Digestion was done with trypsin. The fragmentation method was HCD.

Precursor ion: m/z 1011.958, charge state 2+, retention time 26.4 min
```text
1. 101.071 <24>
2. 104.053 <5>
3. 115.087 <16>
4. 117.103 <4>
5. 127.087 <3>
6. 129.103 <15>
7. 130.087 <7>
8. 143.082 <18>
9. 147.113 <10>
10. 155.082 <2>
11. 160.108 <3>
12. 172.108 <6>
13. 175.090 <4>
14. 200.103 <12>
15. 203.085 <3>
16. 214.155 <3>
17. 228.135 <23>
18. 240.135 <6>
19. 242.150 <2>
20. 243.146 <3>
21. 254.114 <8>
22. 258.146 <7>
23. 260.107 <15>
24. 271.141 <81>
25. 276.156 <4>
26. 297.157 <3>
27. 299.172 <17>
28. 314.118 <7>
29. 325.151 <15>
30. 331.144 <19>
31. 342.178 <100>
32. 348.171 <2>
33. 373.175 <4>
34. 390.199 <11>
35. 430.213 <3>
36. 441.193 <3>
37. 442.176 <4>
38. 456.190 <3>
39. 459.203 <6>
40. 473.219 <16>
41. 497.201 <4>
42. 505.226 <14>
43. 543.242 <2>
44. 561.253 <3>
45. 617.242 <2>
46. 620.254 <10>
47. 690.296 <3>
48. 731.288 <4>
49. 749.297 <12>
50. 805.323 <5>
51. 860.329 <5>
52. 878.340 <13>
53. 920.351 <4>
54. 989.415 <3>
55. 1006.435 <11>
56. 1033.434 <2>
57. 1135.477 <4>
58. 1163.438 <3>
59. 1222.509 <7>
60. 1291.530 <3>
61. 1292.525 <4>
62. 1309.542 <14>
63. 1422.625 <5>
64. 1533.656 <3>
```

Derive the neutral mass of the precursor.
First m/z − 1.00728, then × 2: 2021.901 Da.

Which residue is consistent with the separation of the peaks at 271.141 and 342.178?
The interval measures 71.037 and matches alanine (A), residue mass 71.037.

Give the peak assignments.
101.07 = Imm-Q, 104.05 = Imm-M, 115.09 = a1, 129.10 = y1-H2O, 130.09 = y1-NH3, 143.08 = b1, 147.11 = y1, 172.11 = int(QA-CO), 175.09 = int(AM-CO), 200.10 = int(QA), 203.09 = int(AM), 214.16 = int(QI-CO), 242.15 = int(QI), 243.15 = a2, 254.11 = b2-NH3, 258.15 = y2-H2O, 260.11 = int(MQ), 271.14 = b2, 276.16 = y2, 325.15 = b3-NH3, 331.14 = int(QAM), 342.18 = b3, 373.18 = y3-NH3, 390.20 = y3, 456.19 = b4-NH3, 459.20 = int(QAMQ), 473.22 = b4, 505.23 = y4, 620.25 = y5, 731.29 = y6-H2O, 749.30 = y6, 860.33 = y7-H2O, 878.34 = y7, 989.42 = y8-NH3, 1006.44 = y8, 1135.48 = y9, 1222.51 = y10, 1291.53 = y11-H2O, 1292.53 = y11-NH3, 1309.54 = y11, 1422.63 = y12, 1533.66 = y13-NH3

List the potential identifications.
[Carbamyl]-VQAMQISSEKEEDDNEK
Est. probability: 0.99

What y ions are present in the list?
y1, y2, y3, y4, y5, y6, y7, y8, y9, y10, y11 and y12.

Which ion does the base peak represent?
The ion at m/z 342.178 is b3, corresponding to the first 3 residues (VQA), charge 1+.